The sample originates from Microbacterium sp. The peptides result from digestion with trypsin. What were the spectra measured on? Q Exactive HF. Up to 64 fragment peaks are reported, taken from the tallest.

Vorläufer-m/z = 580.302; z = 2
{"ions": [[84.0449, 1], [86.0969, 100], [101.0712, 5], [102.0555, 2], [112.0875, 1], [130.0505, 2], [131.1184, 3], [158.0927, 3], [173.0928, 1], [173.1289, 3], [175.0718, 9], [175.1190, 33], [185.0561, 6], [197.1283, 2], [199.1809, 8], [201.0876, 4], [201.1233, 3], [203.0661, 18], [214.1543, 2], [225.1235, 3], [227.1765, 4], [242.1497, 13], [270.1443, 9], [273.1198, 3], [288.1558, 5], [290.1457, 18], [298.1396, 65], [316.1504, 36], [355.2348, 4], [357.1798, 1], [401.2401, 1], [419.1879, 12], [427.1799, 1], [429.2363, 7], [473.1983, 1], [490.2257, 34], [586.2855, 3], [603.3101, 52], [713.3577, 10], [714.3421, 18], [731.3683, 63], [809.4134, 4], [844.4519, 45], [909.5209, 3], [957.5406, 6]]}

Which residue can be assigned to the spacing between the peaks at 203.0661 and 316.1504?
Taking the difference yields 113.0843, in agreement with leucine or isoleucine (L/I), residue mass 113.0841.

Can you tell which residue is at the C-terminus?
Arginine [R].

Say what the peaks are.
| m/z | ion |
|---|---|
| 84.04 | imm(E-H2O) |
| 86.10 | imm(L/I) |
| 101.07 | imm(Q) |
| 102.06 | imm(E) |
| 112.09 | imm(R-NH3) |
| 158.09 | y1-NH3 |
| 173.09 | int. AE-CO |
| 173.13 | int. SL-CO |
| 175.07 | a2 |
| 175.12 | y1 |
| 185.06 | b2-H2O |
| 199.18 | int. LL-CO |
| 201.09 | int. AE |
| 201.12 | int. SL |
| 203.07 | b2 |
| 214.15 | int. LQ-CO |
| 227.18 | int. LL |
| 242.15 | int. LQ |
| 273.12 | y2-NH3 |
| 288.16 | a3 |
| 290.15 | y2 |
| 298.14 | b3-H2O |
| 316.15 | b3 |
| 355.23 | int. LLQ |
| 357.18 | y6-H2O++ |
| 401.24 | a4 |
| 419.19 | y3 |
| 429.24 | b4 |
| 473.20 | y4-NH3 |
| 490.23 | y4 |
| 586.29 | y5-NH3 |
| 603.31 | y5 |
| 713.36 | y6-H2O |
| 714.34 | y6-NH3 |
| 731.37 | y6 |
| 844.45 | y7 |
| 957.54 | y8 |

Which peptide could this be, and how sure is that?
DSLLQLAEDR - very strong

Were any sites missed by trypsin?
None were missed.

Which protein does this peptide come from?
Branched-chain amino acid aminotransferase (NMQ05_10025, A0ACD4B1Y8, Microbacterium maritypicum), residues 274 to 283 (not unique: other genes encoding it, 1).

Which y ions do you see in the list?
y1, y2, y3, y4, y5, y6, y7 and y8.

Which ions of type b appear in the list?
b2, b3 and b4.